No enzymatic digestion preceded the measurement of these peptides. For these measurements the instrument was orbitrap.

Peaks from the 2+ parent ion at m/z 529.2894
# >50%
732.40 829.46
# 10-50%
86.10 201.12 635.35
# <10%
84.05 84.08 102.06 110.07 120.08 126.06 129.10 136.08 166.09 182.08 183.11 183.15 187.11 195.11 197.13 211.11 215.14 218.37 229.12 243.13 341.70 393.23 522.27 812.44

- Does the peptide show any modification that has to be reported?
  Nope.

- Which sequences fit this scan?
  {"EVPPIERAF": "99%"}

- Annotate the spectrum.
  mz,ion
732.40,y6
829.46,y7
201.12,a2
86.10,imm. L/I
635.35,y5
522.27,y4
229.12,b2
120.08,imm. F
211.11,b2-H2O
393.23,y3
215.14,internal-IE-CO
84.05,imm. E-H2O
166.09,y1
102.06,a1
243.13,internal-IE
197.13,internal-VP
195.11,internal-PP
812.44,y7-NH3

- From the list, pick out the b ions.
  b2.

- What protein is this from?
  SH3 domain-containing protein 21 (SH3D21, A4FU49), residues 529 to 537.